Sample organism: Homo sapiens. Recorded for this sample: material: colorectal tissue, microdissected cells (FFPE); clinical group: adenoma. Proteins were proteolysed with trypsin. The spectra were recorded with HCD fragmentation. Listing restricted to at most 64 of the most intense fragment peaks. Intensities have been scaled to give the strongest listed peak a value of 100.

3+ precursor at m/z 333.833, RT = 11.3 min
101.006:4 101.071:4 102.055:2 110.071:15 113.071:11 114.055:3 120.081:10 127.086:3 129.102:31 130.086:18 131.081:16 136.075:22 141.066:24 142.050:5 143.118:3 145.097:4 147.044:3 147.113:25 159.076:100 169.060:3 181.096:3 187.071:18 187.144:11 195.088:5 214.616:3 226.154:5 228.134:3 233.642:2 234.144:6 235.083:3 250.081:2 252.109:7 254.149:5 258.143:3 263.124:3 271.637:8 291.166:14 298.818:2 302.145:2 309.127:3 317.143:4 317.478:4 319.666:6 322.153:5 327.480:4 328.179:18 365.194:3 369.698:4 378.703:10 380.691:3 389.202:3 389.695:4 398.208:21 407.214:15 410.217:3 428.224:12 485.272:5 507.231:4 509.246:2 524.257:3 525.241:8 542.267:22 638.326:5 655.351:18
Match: DAGTLNHGSK
Confidence in the match: 0.99
Modified residues: none
Calculated monoisotopic mass: 998.4781 Da
Explained intensity: 68%
Bonds covered: 8 of 9
Source protein: Serine/threonine-protein kinase PAK 1 (PAK1, Q13153)
Residues: 30-39
Protein's organism: Homo sapiens
Stretches of unproven order: D1-A2
What each peak is: y(1) 147.113; y(2) 234.144; y(3) 291.166; y(4) 428.224; y(4)++ 214.616; y(5) 542.267; y(5)++ 271.637; y(6) 655.351; y(6)++ 328.179; y(7)++ 378.703; y(8)++ 407.214; b(2) 187.071; y(1)-H2O 129.102; y(1)-NH3 130.086; y(4)-H2O 410.217; y(5)-H2O 524.257; y(5)-NH3 525.241; y(5)-NH3++ 263.124; y(6)-NH3 638.326; y(6)-NH3++ 319.666; y(7)-H2O++ 369.698; y(8)-H2O++ 398.208; b(2)-H2O 169.060; a(2) 159.076; int(HG) 195.088; int(LN) 228.134; int(NH) 252.109; int(LNH) 365.194; Imm-H 110.071